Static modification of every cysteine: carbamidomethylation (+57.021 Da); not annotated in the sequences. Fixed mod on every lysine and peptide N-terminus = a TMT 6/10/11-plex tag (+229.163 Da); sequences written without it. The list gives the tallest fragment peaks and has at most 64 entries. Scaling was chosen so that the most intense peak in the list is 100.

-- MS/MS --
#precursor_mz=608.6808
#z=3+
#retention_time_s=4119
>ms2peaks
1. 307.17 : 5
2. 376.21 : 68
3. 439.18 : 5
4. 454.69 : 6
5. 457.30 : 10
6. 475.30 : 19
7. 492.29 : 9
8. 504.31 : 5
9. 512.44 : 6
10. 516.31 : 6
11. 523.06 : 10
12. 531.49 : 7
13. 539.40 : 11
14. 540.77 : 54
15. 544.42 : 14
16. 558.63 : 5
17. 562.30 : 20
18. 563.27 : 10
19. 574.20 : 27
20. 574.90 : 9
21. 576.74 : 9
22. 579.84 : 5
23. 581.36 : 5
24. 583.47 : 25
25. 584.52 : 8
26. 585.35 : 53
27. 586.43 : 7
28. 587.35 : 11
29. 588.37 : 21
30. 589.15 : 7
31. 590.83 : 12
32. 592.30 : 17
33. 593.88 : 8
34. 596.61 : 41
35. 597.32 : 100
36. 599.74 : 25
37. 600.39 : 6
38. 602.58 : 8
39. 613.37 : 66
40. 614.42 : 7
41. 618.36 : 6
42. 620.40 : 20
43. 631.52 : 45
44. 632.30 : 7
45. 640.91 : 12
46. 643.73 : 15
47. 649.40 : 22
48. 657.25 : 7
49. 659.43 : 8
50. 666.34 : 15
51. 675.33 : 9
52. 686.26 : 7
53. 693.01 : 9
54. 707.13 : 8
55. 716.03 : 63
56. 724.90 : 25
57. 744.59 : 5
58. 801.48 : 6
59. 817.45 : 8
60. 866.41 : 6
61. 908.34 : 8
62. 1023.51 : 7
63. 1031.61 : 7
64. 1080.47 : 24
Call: LNQPPEDGISS(-18.01)VK
ID confidence: uncertain
Also possible: LNQPPEDGIS(-18.01)SVK - outside chance
Neutral mass: 1823.021 Da
Peak annotations (best match):
b9^2: 597.32
y1: 376.21
y4-H2O: 613.37
b12-H2O^2: 716.03
b8^2: 540.77
b3: 585.35
y4: 631.52
b12^2: 724.90
b8: 1080.47
b9-H2O^2: 588.37
y10^2: 620.40
y2: 475.30
b11-H2O^2: 666.34
y3: 544.42
b10^2: 640.91
b2: 457.30
b11^2 or y11-H2O^2: 675.33
b6: 908.34
b7: 1023.51
b3 M+1: 586.43
y6: 801.48
b7^2: 512.44
b6^2: 454.69
b2-H2O: 439.18
y5: 744.59

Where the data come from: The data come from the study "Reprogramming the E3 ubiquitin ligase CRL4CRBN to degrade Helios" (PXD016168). The biological source of the sample is Homo sapiens. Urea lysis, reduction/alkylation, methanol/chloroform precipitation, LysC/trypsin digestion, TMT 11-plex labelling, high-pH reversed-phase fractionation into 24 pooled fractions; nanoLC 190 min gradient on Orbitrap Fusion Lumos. The sample: run type: fraction series; strain: Jurkat; material: cells; health: T-cell acute lymphoblastic leukemia cell line; time: 4 hours; tmt channels: vehicle (DMSO) x3, ALV1 1 µM, ALV2 1 µM; fraction: 4. enzyme=trypsin. Precursors were fragmented using CID; instrument: Orbitrap Fusion Lumos. Low-resolution MS/MS; allow 0.5 m/z on fragment masses.